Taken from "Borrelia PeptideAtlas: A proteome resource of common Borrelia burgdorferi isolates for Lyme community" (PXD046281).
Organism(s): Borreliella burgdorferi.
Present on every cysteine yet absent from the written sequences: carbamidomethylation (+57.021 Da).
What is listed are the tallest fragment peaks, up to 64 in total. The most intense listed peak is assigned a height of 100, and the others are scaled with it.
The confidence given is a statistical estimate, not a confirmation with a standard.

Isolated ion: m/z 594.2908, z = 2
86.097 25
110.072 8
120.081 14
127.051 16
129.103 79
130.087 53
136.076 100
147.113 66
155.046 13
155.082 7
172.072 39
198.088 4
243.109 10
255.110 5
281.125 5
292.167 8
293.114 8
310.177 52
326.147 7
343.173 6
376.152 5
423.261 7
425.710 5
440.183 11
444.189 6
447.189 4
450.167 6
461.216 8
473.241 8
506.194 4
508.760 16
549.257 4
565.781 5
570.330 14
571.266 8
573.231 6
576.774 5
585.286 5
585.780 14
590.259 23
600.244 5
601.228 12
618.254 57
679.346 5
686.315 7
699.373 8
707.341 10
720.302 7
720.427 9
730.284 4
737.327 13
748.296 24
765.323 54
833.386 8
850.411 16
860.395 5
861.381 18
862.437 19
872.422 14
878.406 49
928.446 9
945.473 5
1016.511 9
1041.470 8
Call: [Acetyl]-ET[Phospho]KINGIYK, high
Modified residues: acetylation on the N-terminus and phosphorylation on T2
Calculated mass: 1186.5635 Da
Mass error: +3.0 ppm
Interpreted peaks:
y1	147.113
y2	310.177
y3	423.261
y8	1016.511
y8++	508.760
b6	765.323
b7	878.406
b8	1041.470
y1-H2O	129.103
y1-NH3	130.087
y2-H2O	292.167
b6-NH3	748.296
b7-H2O	860.395
b7-NH3	861.381
a6	737.327
a7	850.411
p-H2O++	585.286
p-NH3++	585.780
internal NG	172.072
imm(L/I)	86.097
imm(Y)	136.076